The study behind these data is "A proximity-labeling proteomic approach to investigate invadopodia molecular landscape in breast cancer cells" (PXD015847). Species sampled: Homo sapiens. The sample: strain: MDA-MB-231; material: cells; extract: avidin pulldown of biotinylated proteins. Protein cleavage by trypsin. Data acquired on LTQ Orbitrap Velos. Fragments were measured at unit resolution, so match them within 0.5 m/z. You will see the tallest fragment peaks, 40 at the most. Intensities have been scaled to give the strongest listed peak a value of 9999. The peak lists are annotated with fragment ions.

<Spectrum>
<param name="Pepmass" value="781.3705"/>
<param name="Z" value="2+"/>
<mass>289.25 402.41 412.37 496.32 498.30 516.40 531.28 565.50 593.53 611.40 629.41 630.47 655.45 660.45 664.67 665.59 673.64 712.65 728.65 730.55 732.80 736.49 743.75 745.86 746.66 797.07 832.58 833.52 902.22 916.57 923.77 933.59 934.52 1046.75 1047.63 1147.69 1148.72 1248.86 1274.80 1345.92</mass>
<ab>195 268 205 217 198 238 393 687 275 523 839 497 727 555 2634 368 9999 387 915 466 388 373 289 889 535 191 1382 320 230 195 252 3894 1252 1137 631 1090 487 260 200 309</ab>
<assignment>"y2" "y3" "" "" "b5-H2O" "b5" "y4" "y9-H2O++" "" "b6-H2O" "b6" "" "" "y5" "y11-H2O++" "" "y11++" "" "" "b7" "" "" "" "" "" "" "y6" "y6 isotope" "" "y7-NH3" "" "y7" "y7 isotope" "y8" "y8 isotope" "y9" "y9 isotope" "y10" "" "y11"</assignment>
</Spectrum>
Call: TDPTTLTD[+57.0215]EEINR
Confidence: 85%
Elemental formula: C63H104N18O28; Error: -0.2 ppm; Bond coverage: 10 of 12; Residues whose order the peaks leave open: T1-D2, N12-R13